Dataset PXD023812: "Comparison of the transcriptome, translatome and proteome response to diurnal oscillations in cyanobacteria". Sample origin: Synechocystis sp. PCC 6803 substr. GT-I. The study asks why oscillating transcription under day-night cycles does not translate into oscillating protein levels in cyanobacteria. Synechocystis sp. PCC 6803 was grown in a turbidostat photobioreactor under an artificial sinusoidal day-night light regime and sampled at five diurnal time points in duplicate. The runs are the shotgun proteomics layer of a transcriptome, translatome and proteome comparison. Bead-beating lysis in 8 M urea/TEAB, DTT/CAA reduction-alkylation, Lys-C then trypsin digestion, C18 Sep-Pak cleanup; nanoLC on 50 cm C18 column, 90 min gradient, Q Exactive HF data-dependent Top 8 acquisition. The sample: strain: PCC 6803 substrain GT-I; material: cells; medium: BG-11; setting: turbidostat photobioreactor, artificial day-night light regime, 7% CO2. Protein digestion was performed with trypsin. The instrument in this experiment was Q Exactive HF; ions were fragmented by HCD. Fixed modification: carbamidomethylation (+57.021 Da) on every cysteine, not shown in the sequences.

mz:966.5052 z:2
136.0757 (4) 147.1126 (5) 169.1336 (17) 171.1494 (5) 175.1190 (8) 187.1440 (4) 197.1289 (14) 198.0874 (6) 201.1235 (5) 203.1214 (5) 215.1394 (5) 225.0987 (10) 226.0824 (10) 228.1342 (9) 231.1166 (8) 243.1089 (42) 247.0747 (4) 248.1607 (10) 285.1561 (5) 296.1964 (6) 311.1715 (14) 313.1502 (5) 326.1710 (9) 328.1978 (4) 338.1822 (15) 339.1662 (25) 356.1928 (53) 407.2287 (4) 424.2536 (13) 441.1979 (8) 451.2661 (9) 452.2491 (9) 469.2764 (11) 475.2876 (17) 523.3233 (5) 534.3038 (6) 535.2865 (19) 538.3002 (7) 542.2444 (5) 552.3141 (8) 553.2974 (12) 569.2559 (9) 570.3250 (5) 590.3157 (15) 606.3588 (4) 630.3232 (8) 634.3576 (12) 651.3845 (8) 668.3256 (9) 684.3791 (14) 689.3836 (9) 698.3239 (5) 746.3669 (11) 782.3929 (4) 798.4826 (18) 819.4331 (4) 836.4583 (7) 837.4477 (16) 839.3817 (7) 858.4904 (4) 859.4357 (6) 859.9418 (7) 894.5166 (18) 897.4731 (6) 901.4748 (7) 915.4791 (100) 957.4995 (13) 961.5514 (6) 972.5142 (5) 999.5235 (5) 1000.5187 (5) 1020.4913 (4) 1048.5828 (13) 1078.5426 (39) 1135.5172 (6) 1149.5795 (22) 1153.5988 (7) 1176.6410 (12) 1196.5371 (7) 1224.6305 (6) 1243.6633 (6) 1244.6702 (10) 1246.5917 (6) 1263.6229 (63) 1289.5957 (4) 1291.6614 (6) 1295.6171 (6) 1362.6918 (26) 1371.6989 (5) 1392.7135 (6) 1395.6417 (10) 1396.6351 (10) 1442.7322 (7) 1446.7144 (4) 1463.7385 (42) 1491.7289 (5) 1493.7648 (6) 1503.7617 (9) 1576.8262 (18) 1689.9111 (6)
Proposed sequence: QNLLTVNAYPEVDQVTK - very high
Modified residues: none
Monoisotopic mass: 1931.0000 Da
Mass error: -2.2 ppm
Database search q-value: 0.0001
From protein: Adenylate kinase 2 (adk2, P72641)
Protein positions: 159-175
Species: Synechocystis sp.
Measured neutral mass: 1930.996 Da
Residues the ladder does not order: Q1-N2, P10-E11, Q14-V15
Marked peaks: 147.1126 is y_1 | 248.1607 is y_2 | 475.2876 is y_4 | 590.3157 is y_5 | 689.3836 is y_6 | 915.4791 is y_8 | 1078.5426 is y_9 | 1149.5795 is y_10 | 1263.6229 is y_11 | 1362.6918 is y_12 | 1463.7385 is y_13 | 1576.8262 is y_14 | 1689.9111 is y_15 | 243.1089 is b_2 | 356.1928 is b_3 | 469.2764 is b_4 | 570.3250 is b_5 | 897.4731 is y_8-H2O | 1246.5917 is y_11-NH3 | 1446.7144 is y_13-NH3 | 225.0987 is b_2-H2O | 226.0824 is b_2-NH3 | 338.1822 is b_3-H2O | 339.1662 is b_3-NH3 | 451.2661 is b_4-H2O | 452.2491 is b_4-NH3 | 552.3141 is b_5-H2O | 553.2974 is b_5-NH3 | 651.3845 is b_6-H2O | 836.4583 is b_8-H2O | 837.4477 is b_8-NH3 | 999.5235 is b_9-H2O | 1000.5187 is b_9-NH3 | 328.1978 is a_3 | 957.4995 is parent-H2O++ | 187.1440 is LT-CO internal | 197.1289 is LT-H2O internal | 201.1235 is TV internal | 215.1394 is LT internal | 228.1342 is NL internal | 285.1561 is VNA internal | 326.1710 is PEV internal | 441.1979 is PEVD internal | 569.2559 is PEVDQ internal | 668.3256 is PEVDQV internal | 136.0757 is immonium Y